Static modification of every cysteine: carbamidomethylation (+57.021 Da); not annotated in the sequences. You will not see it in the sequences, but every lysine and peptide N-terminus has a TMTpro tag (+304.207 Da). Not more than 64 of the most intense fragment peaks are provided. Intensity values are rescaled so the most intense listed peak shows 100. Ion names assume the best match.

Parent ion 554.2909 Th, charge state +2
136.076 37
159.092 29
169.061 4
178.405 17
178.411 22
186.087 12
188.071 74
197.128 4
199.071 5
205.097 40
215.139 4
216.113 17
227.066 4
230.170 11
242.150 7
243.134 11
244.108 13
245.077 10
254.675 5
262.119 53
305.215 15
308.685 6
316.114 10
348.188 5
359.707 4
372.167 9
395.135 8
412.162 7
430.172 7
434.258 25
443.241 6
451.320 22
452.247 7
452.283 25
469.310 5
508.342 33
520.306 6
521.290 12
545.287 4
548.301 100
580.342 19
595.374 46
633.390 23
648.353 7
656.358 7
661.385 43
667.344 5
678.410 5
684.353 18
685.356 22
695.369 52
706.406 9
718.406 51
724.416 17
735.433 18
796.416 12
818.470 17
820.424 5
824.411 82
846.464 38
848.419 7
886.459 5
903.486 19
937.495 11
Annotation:
205.097: y1
262.119: y2
434.258: b1
548.301: b2
661.385: b3
718.406: b4
846.464: b5
903.486: b6
244.108: y2-H2O
372.167: y3-H2O
430.172: y4-NH3
886.459: b6-NH3
520.306: a2
633.390: a3
818.470: a5
545.287: precursor-H2O^2+
159.092: imm(W)
305.215: tag ion
Interpretation: ENLGQGW [firm, 99%]
PTMs: only the fixed ones
Formula: C43[13C]7H75N11[15N]2O15
Calculated monoisotopic mass: 1106.5681 Da
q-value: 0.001
Protein: Epoxide hydrolase 1 (EPHX1, P07099)
Protein's organism: Homo sapiens
Cleavage: one end was not made by the enzyme
Residues the ladder does not order: none

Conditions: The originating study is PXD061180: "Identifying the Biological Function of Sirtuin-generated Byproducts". Species: Homo sapiens. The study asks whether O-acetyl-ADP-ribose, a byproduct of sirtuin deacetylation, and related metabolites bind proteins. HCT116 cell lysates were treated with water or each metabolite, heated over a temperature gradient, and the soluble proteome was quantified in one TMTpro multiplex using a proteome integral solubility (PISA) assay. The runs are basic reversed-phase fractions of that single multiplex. Conditions of this sample: strain: HCT116; material: cell lysate; extract: soluble fraction after 48-58 °C heat gradient; multiplexed treatments: water control, O-acetyl-ADP-ribose, ADP-ribose, nicotinamide, NAD, AMP (1 mM each). The proteins underwent trypsin digestion. Run on Orbitrap Fusion Lumos, fragmented with HCD.